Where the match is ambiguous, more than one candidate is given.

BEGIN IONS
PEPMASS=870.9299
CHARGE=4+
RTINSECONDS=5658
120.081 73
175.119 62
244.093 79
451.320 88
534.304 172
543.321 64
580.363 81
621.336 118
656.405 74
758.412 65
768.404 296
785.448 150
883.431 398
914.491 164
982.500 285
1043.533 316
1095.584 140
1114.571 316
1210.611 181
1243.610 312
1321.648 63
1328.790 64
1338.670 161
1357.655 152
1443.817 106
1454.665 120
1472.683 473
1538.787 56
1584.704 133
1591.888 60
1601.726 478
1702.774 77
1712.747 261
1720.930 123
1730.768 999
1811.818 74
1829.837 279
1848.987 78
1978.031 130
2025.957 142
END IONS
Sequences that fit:
- [TMTpro]-HTLEEEAENDEEVLTVQDLVDFSPVYR - near certain, 99%
Precursor mass error: +0.0 ppm
Matched intensity: 89%
Cleavages seen: 22 of 26
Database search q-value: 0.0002
From protein: Exocyst complex component 6 (Exoc6, O54923)
Residues: 262-288
Taxon: Rattus norvegicus
Neutral mass: 3479.690 Da
Residues whose order the peaks leave open: H1-T2, T15-V16, P24-Y26
Interpreted peaks:
b12 1730.768
b11 1601.726
b10 1472.683
y7 883.431
b6 1043.533
b7 1114.571
b8 1243.610
y6 768.404
y8 982.500
b13 1829.837
b12-H2O 1712.747
y10 1210.611
y4 534.304
b5 914.491
y11 1338.670
b9 1357.655
b4 785.448
b15-H2O 2025.957
y9 1095.584
b11-NH3 1584.704
b10-H2O 1454.665
y5 621.336
int. EN 244.093
a12 1702.774
b3 656.405
b13-H2O 1811.818
immonium F 120.081
b2 543.321
y11-NH3 1321.648
y1 175.119
y13 1538.787

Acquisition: Species: Rattus norvegicus. Sample conditions: material: hippocampus; time: aged (70 weeks old at start); tmt mix: ethanol gavage and water gavage rats; fraction: 11. The peptides result from digestion with trypsin. Acquisition was done on Q Exactive HF.